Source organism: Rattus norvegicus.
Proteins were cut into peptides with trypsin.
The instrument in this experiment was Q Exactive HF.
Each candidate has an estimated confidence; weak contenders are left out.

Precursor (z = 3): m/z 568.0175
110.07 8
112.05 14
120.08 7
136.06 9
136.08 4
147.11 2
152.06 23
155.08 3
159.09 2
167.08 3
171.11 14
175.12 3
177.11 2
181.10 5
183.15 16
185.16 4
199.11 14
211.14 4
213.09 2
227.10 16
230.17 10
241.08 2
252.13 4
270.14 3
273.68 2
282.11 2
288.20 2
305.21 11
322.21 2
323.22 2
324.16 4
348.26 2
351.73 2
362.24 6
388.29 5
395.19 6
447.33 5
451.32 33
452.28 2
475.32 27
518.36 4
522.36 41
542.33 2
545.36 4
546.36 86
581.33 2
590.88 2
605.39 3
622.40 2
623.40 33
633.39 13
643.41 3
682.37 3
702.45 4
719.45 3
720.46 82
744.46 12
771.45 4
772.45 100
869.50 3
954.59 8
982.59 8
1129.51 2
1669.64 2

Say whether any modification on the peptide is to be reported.
Yes. To be listed: a TMTpro tag on the N-terminus and a TMTpro tag on K11.

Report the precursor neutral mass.
The expression (m/z − 1.00728) × 3 evaluates to 1701.031 Da.

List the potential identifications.
[TMTpro]-GLAPEPLPTAK[TMTpro] - 99%

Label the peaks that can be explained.
y1 = 451.32, y2 = 522.36, y3 = 623.40, y4 = 720.46, b1 = 362.24, b2 = 475.32, b3 = 546.36, b4 = 643.41, b5 = 772.45, b6 = 869.50, b7 = 982.59, y3-H2O = 605.39, y4-H2O = 702.45, y4-H2O 2+ = 351.73, a2 = 447.33, a3 = 518.36, a5 = 744.46, a7 = 954.59, int PT-CO = 171.11, int PT-H2O = 181.10, int PL-CO = 183.15, int PT = 199.11, int PL = 211.14, int PE = 227.10, int PTA-H2O = 252.13, int PTA = 270.14, int PEP = 324.16, int APEP = 395.19, cleaved tag = 305.21

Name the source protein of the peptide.
Ankyrin 2 (Ank2, F1M5N3), residues 1705 to 1715 (shared; other genes: 1).

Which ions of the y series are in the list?
y1, y2, y3 and y4.

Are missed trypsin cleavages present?
None present.

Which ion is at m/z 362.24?
The ion b1 accounts for m/z 362.24: the first residue (G), charge 1+.